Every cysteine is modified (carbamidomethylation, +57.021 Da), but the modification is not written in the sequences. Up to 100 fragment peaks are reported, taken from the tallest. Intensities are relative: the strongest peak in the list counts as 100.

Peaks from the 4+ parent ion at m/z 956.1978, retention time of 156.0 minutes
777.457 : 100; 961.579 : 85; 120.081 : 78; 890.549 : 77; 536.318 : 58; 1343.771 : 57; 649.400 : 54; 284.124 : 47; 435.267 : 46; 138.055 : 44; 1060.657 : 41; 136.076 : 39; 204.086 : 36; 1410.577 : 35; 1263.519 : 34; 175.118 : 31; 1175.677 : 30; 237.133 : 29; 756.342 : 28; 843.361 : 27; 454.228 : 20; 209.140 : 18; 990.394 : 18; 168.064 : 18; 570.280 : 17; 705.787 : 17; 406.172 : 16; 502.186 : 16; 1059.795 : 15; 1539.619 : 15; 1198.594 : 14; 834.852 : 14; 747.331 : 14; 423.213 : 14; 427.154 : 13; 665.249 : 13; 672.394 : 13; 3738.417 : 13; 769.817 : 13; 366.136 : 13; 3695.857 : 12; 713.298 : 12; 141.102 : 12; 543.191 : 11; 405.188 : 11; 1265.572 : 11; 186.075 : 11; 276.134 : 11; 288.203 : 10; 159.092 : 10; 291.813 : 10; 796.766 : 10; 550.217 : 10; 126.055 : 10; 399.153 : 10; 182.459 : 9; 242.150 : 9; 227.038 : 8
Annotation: 120.081 is imm F, 136.076 is imm Y, 159.092 is imm W, 175.118 is y1, 209.140 is a2, 237.133 is b2, 242.150 is internal-IQ, 276.134 is internal-FQ, 284.124 is internal-DPA, 288.203 is y2, 399.153 is internal-DPAD, 406.172 is internal-YGGQ, 423.213 is b3, 435.267 is y3, 454.228 is internal-PADVA, 536.318 is y4, 570.280 is b4, 649.400 is y5, 672.394 is y12^2, 705.787 is b12^2, 756.342 is b6, 769.817 is b13^2, 777.457 is y6, 834.852 is b14-NH3^2, 843.361 is b14^2, 890.549 is y7, 961.579 is y8, 1060.657 is y9, 1175.677 is y10, 1263.519 is b11, 1343.771 is y12, 1410.577 is b12
Peptide: HVWFGESM[+15.9949]TDGFQFEYGGQGSDPADVAIQLTFLR - 99%
Chemical formula: C173H245N43O54S
Calculated monoisotopic mass: 3820.7468 Da
Error: +4.0 ppm
Organism: Homo sapiens
Residues whose order the peaks leave open: H1-V2, G5-E6, S7-G11, E15-D22, P23-A24

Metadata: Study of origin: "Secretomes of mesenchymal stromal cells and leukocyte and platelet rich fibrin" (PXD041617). The origin of the sample is Homo sapiens. Sample details: material: L-PRF conditioned medium; extract: conditioned medium, 3 kDa ultrafiltration. Proteins were subjected to digestion with trypsin. Tandem mass spectra were obtained on LTQ Orbitrap Elite by means of HCD fragmentation.